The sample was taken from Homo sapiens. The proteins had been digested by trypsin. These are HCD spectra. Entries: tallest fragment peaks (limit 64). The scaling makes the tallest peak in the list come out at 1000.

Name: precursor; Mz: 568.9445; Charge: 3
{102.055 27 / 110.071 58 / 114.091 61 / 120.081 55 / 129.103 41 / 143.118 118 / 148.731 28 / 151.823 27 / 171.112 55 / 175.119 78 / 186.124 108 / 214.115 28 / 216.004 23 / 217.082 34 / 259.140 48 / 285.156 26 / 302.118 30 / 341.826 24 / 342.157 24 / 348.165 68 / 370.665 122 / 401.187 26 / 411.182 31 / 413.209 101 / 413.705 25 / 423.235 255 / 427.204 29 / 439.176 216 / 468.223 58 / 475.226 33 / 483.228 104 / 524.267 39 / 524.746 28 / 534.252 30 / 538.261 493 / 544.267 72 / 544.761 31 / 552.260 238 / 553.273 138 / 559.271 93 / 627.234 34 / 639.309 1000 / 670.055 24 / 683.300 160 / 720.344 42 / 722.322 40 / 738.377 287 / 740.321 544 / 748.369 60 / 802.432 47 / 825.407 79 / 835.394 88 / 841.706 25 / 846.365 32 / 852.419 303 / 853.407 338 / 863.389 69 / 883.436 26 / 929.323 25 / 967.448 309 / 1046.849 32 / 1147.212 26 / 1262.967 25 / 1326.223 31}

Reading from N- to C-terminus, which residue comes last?
Arginine (R)

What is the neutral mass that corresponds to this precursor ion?
Taking the proton mass 1.00728 off the m/z and then multiplying by 3 gives 1703.812 Da.

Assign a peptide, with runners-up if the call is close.
#1 (ac)-VC(cam)HLMGINVTDFTR (confidence 99%)

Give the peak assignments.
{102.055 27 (n/a) / 110.071 58 (imm. H) / 114.091 61 (a1) / 120.081 55 (imm. F) / 129.103 41 (n/a) / 143.118 118 (internal GI-CO) / 148.731 28 (n/a) / 151.823 27 (n/a) / 171.112 55 (internal GI) / 175.119 78 (y1) / 186.124 108 (n/a) / 214.115 28 (n/a) / 216.004 23 (n/a) / 217.082 34 (internal TD) / 259.140 48 (y2-NH3) / 285.156 26 (internal GIN) / 302.118 30 (b2) / 341.826 24 (n/a) / 342.157 24 (b5(2+)) / 348.165 68 (n/a) / 370.665 122 (b6(2+)) / 401.187 26 (n/a) / 411.182 31 (a3) / 413.209 101 (n/a) / 413.705 25 (n/a) / 423.235 255 (y3) / 427.204 29 (b7(2+)) / 439.176 216 (b3) / 468.223 58 (n/a) / 475.226 33 (b8-H2O(2+)) / 483.228 104 (n/a) / 524.267 39 (a4) / 524.746 28 (n/a) / 534.252 30 (b4-H2O) / 538.261 493 (y4) / 544.267 72 (n/a) / 544.761 31 (n/a) / 552.260 238 (b4) / 553.273 138 (n/a) / 559.271 93 (n/a) / 627.234 34 (n/a) / 639.309 1000 (y5) / 670.055 24 (n/a) / 683.300 160 (b5) / 720.344 42 (n/a) / 722.322 40 (n/a) / 738.377 287 (y6) / 740.321 544 (b6) / 748.369 60 (n/a) / 802.432 47 (n/a) / 825.407 79 (a7) / 835.394 88 (b7-H2O) / 841.706 25 (n/a) / 846.365 32 (n/a) / 852.419 303 (y7) / 853.407 338 (b7) / 863.389 69 (n/a) / 883.436 26 (n/a) / 929.323 25 (n/a) / 967.448 309 (b8) / 1046.849 32 (n/a) / 1147.212 26 (n/a) / 1262.967 25 (n/a) / 1326.223 31 (n/a)}

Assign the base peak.
For m/z 639.309, the assignment is y5: the last 5 residues (TDFTR), charge 1+.

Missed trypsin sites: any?
Zero.

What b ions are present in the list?
b2, b3, b4, b5, b6, b7 and b8.